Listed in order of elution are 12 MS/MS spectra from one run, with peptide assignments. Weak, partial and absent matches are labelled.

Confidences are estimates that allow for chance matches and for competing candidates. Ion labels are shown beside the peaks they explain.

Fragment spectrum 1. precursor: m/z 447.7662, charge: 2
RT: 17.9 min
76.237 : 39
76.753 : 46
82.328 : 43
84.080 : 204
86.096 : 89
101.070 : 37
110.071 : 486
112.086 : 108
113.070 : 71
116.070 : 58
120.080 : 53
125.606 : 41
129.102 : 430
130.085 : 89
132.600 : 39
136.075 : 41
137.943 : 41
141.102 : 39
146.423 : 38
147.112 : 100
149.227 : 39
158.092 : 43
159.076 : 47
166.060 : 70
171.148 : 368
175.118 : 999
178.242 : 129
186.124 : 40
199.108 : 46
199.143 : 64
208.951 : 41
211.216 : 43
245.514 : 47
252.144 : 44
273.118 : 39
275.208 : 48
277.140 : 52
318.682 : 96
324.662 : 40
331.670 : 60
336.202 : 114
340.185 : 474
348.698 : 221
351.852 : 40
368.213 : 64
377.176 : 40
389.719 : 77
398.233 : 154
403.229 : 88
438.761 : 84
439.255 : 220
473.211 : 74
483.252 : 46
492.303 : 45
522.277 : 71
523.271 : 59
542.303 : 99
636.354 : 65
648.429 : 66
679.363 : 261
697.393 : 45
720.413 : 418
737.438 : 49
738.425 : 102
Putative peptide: no reliable match

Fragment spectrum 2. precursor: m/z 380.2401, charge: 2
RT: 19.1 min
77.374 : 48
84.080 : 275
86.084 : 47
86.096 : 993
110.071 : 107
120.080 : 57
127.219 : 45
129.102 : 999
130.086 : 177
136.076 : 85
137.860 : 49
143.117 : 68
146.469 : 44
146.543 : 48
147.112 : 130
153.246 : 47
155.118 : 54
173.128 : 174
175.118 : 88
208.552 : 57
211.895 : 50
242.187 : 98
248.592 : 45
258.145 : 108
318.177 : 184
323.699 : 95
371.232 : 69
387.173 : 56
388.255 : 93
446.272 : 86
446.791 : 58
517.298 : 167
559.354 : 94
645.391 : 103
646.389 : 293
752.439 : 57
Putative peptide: unidentified

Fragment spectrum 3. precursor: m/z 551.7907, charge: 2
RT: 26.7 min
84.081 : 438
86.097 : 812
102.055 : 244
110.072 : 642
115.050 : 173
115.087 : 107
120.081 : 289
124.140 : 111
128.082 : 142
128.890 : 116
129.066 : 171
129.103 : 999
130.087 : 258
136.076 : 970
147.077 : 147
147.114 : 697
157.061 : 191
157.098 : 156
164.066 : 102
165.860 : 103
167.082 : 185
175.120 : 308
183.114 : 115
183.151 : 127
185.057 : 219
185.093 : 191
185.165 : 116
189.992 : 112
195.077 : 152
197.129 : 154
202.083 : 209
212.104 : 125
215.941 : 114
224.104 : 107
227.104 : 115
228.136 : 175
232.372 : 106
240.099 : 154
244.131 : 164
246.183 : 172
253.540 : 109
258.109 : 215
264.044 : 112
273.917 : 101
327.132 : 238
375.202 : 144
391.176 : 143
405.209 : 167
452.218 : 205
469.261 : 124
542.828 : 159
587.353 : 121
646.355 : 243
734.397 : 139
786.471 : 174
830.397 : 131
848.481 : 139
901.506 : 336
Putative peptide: no confident match

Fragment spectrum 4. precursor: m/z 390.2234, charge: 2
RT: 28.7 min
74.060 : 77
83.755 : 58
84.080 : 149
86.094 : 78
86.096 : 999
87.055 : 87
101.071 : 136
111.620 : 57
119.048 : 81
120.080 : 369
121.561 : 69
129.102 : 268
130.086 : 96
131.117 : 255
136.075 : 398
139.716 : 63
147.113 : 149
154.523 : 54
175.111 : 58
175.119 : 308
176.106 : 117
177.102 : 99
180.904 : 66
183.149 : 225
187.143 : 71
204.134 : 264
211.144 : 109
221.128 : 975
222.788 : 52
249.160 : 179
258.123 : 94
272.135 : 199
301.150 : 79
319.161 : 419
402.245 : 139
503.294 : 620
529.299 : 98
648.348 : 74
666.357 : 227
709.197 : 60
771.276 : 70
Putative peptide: no reliable match

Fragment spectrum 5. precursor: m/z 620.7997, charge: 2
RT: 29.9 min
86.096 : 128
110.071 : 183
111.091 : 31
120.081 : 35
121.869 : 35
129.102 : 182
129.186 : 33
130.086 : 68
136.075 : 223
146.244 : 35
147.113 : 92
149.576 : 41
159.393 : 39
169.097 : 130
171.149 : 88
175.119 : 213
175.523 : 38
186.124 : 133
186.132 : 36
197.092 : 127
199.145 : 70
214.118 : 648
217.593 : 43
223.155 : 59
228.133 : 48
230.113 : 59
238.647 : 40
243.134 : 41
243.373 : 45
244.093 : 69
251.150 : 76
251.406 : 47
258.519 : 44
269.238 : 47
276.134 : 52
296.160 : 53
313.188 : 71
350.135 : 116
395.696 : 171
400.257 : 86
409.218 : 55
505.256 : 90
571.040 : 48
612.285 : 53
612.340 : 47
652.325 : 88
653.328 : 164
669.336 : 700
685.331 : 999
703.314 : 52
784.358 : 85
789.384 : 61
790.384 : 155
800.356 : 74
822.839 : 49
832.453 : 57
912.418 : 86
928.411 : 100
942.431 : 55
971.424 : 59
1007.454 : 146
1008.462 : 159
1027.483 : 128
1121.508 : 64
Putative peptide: no peptide assigned

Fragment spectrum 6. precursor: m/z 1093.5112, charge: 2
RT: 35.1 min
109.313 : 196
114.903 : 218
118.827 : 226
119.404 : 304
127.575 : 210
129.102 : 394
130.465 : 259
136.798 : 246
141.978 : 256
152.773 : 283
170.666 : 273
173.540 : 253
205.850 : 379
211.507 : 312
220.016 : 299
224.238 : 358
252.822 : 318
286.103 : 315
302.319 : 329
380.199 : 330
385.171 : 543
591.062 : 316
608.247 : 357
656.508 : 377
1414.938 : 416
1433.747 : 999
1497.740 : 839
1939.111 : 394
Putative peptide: not identified

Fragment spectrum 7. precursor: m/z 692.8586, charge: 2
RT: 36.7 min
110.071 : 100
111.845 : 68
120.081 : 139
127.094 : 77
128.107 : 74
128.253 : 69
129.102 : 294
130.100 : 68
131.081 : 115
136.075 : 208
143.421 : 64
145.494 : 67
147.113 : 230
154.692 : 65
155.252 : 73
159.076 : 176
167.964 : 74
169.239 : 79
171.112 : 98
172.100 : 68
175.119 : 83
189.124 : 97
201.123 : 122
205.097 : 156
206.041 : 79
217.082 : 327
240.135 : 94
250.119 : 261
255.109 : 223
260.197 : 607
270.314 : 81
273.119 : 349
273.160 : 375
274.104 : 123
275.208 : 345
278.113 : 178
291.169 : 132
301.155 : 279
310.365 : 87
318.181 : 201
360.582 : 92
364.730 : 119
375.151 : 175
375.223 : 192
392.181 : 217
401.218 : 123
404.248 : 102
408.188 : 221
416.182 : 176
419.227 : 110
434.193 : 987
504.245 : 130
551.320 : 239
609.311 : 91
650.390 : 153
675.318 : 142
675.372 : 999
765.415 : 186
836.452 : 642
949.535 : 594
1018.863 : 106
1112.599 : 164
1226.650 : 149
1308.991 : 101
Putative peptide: unidentified

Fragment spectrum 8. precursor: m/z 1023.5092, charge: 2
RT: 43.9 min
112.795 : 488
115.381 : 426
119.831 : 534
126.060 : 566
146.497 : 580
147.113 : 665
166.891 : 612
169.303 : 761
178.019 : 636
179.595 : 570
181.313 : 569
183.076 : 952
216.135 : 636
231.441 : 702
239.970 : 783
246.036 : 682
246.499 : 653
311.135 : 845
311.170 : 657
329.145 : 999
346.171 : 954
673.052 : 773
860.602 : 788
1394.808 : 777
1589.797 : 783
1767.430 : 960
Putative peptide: no reliable match

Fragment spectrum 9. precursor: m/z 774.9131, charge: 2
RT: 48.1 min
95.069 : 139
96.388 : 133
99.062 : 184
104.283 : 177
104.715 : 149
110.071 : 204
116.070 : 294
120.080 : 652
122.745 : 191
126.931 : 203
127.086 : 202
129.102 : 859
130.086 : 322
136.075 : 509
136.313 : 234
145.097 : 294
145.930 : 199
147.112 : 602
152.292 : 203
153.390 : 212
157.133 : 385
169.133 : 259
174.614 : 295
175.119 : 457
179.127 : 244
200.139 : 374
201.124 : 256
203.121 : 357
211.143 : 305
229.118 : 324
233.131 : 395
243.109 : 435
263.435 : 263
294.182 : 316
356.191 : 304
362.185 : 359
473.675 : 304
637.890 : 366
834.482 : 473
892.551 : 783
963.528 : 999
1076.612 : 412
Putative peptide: not identified

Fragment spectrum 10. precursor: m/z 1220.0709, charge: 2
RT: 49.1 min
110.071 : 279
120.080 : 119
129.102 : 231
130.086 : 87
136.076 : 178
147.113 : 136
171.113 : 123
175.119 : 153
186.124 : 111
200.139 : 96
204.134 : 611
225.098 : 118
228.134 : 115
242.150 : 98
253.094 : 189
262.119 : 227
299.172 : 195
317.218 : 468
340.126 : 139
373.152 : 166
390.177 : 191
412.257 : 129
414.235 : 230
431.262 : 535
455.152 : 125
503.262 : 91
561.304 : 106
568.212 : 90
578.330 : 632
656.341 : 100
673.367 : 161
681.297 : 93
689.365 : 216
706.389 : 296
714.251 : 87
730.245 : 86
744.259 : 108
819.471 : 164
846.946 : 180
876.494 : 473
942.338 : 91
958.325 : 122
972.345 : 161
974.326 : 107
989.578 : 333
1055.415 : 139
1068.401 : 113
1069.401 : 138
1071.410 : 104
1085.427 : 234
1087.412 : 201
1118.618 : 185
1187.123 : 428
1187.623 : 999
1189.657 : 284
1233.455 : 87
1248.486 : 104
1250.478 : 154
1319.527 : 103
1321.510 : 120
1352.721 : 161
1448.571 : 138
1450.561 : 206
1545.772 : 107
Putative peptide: not identified

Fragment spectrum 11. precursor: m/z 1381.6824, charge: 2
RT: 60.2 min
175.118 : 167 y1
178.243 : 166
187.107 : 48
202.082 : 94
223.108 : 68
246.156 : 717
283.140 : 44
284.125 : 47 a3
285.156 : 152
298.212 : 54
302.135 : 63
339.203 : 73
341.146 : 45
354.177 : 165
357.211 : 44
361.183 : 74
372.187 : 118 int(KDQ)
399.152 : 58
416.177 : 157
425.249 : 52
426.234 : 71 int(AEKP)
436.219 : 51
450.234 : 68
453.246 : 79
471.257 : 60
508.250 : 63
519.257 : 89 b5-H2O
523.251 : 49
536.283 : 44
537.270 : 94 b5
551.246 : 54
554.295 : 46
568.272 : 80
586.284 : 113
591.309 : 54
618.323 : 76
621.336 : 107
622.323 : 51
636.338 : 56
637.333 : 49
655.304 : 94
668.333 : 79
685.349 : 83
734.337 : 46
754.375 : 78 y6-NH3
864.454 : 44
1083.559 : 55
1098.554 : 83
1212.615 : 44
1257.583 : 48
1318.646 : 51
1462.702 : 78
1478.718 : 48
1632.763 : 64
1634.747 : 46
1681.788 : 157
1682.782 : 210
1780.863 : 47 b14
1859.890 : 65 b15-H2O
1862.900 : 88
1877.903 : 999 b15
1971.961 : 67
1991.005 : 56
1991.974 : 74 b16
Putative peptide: [Gln->pyro-Glu]-QAEKPHWDNWHVRLPNPKDQQR (40%)

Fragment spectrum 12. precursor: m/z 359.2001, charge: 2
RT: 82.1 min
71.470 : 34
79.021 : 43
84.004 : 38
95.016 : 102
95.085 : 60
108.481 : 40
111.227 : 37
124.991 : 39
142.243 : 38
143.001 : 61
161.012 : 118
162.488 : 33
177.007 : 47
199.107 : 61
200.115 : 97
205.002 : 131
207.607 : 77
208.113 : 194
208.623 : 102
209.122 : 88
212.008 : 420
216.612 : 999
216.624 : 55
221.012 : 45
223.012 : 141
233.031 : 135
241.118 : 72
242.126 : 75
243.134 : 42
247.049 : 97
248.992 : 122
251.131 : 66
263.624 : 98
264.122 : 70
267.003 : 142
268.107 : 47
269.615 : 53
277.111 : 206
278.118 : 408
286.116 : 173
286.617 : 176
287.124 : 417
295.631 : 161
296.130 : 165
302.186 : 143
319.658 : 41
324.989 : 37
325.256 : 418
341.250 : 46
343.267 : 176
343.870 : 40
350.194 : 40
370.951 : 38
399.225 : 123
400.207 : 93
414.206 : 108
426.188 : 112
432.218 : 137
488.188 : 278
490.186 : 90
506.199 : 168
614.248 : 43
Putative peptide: no peptide assigned

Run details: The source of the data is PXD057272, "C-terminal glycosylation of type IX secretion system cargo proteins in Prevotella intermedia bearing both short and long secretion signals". Organism of origin: Prevotella intermedia ATCC 25611 = DSM 20706. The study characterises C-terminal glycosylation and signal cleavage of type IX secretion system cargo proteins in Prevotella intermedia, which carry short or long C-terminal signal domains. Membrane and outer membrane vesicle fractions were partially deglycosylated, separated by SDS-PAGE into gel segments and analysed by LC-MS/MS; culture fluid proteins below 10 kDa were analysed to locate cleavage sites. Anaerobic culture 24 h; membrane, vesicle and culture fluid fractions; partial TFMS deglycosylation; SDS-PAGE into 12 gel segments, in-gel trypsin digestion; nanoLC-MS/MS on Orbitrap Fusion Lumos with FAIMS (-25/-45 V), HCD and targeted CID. Conditions of this sample: strain: ATCC 25611; medium: brain-heart infusion and tryptic soy broth with hemin, vitamin K and cysteine; time: 24 h growth. Digested with trypsin. Instrument = Orbitrap Fusion Lumos.